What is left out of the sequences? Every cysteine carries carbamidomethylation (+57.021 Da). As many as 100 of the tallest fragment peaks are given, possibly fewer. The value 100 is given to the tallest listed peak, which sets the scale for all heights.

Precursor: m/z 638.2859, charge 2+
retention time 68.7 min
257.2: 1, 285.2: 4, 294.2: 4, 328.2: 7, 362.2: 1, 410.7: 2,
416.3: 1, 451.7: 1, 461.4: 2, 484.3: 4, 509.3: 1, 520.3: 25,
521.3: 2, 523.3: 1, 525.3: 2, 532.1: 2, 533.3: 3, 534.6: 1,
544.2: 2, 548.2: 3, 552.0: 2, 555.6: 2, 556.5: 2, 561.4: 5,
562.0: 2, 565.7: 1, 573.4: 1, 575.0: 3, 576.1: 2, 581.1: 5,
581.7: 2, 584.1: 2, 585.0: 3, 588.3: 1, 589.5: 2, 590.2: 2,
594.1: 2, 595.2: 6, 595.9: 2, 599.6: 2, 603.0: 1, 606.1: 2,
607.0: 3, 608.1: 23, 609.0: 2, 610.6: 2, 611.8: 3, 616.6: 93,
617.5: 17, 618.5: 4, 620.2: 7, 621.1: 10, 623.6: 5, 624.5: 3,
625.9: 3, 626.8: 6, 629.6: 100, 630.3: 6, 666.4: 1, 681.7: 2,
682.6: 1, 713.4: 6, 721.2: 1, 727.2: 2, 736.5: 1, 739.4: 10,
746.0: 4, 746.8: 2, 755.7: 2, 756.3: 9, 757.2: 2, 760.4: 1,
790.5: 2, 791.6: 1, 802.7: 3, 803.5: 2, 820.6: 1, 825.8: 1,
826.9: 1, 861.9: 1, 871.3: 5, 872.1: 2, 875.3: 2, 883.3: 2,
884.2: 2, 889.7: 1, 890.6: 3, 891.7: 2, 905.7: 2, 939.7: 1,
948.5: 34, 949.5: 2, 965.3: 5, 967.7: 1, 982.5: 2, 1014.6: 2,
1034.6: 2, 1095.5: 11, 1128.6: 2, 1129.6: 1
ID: [Carbamyl]-HFPDTDPEFK (prob. 0.85)
Elemental formula: C58H78N14O19 | Theoretical neutral mass: 1274.5568 Da | Intensity explained: 36% | Bonds covered: 4 of 9 | Protein match: 2-C-methyl-D-erythritol 2,4-cyclodiphosphate synthase (ispF, Q06756) | Residues: 61-70 | Protein's organism: Bacillus subtilis
Peak identities:
629.6	prec-H2O^2
948.5	y8
520.3	y4
1095.5	y9
756.3	b6
328.2	b2
294.2	y2
982.5	b8
949.5	y8 M+1
521.3	y4 M+1
757.2	b6 M+1

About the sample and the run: Sample from Bacillus subtilis subsp. subtilis str. 168. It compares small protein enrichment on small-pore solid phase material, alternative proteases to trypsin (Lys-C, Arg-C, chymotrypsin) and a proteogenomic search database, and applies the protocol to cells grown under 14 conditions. Sample details: strain: 168 trp+; material: cells; extract: Lys-C digest; method: LTQ Orbitrap Elite, CID. The proteins were cleaved with trypsin. For these spectra the fragmentation method was CID. Fragment tolerance: 0.5 m/z.